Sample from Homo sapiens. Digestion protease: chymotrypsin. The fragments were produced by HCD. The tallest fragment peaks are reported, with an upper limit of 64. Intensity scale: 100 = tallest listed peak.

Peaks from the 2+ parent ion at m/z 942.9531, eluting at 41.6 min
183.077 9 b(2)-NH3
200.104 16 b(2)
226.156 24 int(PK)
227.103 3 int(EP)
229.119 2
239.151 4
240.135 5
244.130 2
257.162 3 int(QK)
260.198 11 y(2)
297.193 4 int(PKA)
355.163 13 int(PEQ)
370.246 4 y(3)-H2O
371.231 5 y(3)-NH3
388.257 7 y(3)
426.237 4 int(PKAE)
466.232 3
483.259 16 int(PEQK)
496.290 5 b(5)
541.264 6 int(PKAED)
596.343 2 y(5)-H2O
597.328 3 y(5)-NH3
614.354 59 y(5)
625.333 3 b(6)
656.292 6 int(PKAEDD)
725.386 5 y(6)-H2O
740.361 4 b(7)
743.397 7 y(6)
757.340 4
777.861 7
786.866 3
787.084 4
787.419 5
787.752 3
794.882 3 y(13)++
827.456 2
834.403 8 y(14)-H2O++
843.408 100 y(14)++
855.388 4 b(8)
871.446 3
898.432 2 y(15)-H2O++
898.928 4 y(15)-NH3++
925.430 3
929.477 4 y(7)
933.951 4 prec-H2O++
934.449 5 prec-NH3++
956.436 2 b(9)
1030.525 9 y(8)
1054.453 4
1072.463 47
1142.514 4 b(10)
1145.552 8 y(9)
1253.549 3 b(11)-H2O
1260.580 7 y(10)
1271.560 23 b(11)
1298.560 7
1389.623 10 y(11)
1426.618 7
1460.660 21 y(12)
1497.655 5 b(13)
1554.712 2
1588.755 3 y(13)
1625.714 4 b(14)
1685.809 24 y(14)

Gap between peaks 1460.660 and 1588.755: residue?
Gap 128.095: lysine (K), residue mass 128.095.

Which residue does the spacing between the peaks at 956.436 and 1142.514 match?
Gap: 186.078 | Match: tryptophan (W) | Residue mass: 186.079

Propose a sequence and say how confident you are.
AQPKAEDDTWEPEQKL, probability 0.99

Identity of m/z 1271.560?
The signal at m/z 1271.560 corresponds to b(11), namely the first 11 residues (AQPKAEDDTWE), charge 1+.

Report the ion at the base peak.
The peak at m/z 843.408 belongs to y(14)++, i.e. the last 14 residues (PKAEDDTWEPEQKL), charge 2+.

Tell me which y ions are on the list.
y2, y3, y5, y6, y7, y8, y9, y10, y11, y12, y13 and y14.